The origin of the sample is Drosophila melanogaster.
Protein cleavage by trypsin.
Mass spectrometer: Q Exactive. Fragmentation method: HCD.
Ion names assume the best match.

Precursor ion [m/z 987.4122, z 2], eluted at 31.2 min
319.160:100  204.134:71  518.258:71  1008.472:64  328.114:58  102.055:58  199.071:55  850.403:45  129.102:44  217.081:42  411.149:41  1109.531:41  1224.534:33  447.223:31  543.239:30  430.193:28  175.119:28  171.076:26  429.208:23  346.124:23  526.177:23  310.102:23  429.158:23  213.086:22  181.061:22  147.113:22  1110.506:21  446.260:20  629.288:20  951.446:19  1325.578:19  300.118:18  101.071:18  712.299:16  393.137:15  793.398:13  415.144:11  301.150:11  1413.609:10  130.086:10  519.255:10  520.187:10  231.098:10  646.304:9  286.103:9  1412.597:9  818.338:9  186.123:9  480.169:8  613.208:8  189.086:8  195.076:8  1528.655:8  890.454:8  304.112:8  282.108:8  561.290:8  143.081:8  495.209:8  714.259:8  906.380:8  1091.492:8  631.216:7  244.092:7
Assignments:
ion	m/z
y3+	319.160
y2+	204.134
y5+	518.258
y10+	1008.472
b3-H2O+	328.114
a1+	102.055
b2-H2O+	199.071
y8+	850.403
y1-H2O+	129.102
b2+	217.081
y11+	1109.531
y12+	1224.534
y4+	447.223
y4-NH3+	430.193
y4-H2O+	429.208
b3+	346.124
b4-H2O+	429.158
internal ET-H2O	213.086
y1+	147.113
y6-NH3+	629.288
y9+	951.446
y13+	1325.578
imm. Q	101.071
y7+	793.398
y3-H2O+	301.150
y1-NH3+	130.086
internal ET	231.098
y6+	646.304
internal TDS-H2O	286.103
y2-H2O+	186.123
a2+	189.086
internal TDS	304.112
y11-H2O+	1091.492
b6-H2O+	631.216
internal QN(deam)	244.092
Possible sequences:
- ESETDSTDTGTGFQAQN(deam)GK | high
Formula: C78H120N22O38; Precursor mass error: -1.8 ppm; Share of listed intensity explained: 71%; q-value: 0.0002; Species: Drosophila melanogaster